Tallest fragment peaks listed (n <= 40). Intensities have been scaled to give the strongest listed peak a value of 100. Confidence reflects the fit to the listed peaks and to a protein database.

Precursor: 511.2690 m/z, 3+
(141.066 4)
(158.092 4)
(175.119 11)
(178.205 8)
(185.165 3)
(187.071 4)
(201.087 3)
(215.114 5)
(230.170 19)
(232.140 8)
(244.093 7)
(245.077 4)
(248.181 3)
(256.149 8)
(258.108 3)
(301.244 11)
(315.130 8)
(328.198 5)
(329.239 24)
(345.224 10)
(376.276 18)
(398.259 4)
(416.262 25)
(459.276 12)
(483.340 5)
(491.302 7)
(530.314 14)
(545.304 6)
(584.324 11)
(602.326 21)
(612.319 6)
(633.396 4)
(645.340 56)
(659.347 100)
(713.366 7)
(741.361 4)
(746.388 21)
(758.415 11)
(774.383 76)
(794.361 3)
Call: [TMT6plex]-VNSDEVGGEALGR
Confidence: almost certain
Mods: a TMT 6/10/11-plex tag on the N-terminus; Elemental formula: C60[13C]4H107N18[15N]O24; Mass error: +0.7 ppm; Bond coverage: 11 of 12; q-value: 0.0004
Labelled peaks: 158.092: y1-NH3+ | 175.119: y1+ | 187.071: internal GE | 201.087: internal EA | 215.114: y2-NH3+ | 230.170: intact tag | 232.140: y2+ | 244.093: internal GGE | 245.077: internal DE | 258.108: internal GEA | 301.244: a1+ | 315.130: internal GGEA | 328.198: y3-NH3+ | 329.239: b1+ | 345.224: y3+ | 416.262: y4+ | 530.314: b3+ | 545.304: y5+ | 602.326: y6+ | 645.340: b4+ | 659.347: y7+ | 746.388: a5+ | 758.415: y8+ | 774.383: b5+

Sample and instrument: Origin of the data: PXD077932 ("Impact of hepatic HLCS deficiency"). Material from Mus musculus was analysed. The sample: run type: fraction series; material: liver; genotype: Hlcs floxed; time: 24 h fasted; tmt mix: eGFP-injected control and iCre-injected Hlcs liver knockout; fraction: 8. Protein digestion was performed with trypsin. Fragmentation: HCD; instrument: Orbitrap Fusion Lumos.